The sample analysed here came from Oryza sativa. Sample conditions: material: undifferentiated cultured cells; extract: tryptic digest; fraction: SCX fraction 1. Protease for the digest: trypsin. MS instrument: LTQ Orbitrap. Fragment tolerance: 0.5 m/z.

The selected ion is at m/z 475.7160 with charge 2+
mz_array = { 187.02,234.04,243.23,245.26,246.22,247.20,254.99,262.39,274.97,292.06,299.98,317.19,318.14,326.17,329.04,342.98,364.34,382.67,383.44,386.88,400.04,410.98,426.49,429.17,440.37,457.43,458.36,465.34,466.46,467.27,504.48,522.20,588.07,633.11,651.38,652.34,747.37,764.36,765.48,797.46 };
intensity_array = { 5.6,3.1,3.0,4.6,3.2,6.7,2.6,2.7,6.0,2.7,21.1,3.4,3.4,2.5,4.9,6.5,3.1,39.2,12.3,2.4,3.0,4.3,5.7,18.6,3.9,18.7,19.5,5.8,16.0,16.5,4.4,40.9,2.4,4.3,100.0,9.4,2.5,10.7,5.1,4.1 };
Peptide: DAIEGM[Oxidation]NGK
Match confidence: 99%
PTMs: oxidation on M6 | Precursor error: -0.1 ppm | Explained intensity: 61% | Bond coverage: 3 of 8 | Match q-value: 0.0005 | Precursor neutral mass: 949.417 Da | Stretches of unproven order: D1-A2, G5-K9
Peak labels:
ion	m/z
b3	299.98
y6^2	326.17
y7^2	382.67
b4	429.17
precursor-18^2	466.46
y5	522.20
y6	651.38
y6 13C	652.34
y7	764.36
y7 13C	765.48